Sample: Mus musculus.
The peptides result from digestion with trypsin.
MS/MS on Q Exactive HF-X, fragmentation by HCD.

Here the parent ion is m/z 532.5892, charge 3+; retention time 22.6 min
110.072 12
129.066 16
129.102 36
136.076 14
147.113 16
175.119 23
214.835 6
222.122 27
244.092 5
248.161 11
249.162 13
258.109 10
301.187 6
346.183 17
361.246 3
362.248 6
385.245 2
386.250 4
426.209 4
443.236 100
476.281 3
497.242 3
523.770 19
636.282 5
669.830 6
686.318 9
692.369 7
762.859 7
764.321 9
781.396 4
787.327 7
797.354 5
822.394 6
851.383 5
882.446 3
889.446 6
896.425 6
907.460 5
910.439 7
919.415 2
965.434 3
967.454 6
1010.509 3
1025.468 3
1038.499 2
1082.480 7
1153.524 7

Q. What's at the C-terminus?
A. It is arginine (R).

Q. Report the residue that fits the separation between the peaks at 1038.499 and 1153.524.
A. The gap is 115.025, which matches aspartate (D), residue mass 115.027.

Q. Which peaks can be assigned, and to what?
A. y1 +R 175.12, y4 +GGG 346.18, y5 +P 443.24, y5(2+) 222.12, y8 +GAD 686.32, y14(2+) 669.83, y16(2+) +GE 762.86, b2 +AG 129.07, b3 +E 258.11, b8 781.40, b9 +E 910.44, b10 +G 967.45, b11 +A 1038.50, b12 +D 1153.52, y5-NH3 426.21, y9-H2O 797.35, a9 882.45, internal GEG 244.09

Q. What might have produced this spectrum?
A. AGEVRPNGEGADPGGGR
Est. probability: 99%

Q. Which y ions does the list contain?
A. y1, y4, y5, y8, y14 and y16.

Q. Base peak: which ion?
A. The signal at m/z 443.236 is annotated y5: the last 5 residues (PGGGR), charge 1+.

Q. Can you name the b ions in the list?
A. b2, b3, b8, b9, b10, b11 and b12.